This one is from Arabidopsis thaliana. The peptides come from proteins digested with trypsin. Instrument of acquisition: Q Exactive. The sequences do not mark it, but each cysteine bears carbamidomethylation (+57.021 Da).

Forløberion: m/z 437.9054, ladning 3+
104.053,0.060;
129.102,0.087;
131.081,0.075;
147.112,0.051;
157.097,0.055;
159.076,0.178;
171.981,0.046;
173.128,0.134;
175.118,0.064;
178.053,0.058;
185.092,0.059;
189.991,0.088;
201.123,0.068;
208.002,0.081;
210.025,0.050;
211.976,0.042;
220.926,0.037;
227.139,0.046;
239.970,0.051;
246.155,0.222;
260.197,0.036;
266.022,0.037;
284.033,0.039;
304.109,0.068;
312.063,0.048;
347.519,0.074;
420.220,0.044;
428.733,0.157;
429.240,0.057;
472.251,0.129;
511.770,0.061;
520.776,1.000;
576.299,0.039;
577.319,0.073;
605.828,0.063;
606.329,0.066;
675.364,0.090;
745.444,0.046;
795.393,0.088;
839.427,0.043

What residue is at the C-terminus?
Arginine [R].

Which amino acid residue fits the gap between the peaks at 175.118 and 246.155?
The two peaks differ by 71.037; this matches alanine (A), residue mass 71.037.

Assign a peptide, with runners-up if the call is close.
* TGLPSPERVEAR, 99%

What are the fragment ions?
131.081 (a2), 157.097 (internal PS-28), 159.076 (b2), 175.118 (y1), 185.092 (internal PS), 246.155 (y2), 347.519 (y9^3+), 420.220 (y7-17^2+), 428.733 (y7^2+), 472.251 (y8^2+), 511.770 (y9-18^2+), 520.776 (y9^2+), 577.319 (y10^2+), 605.828 (y11^2+), 606.329 (y11^2+ iso1), 839.427 (y7-17)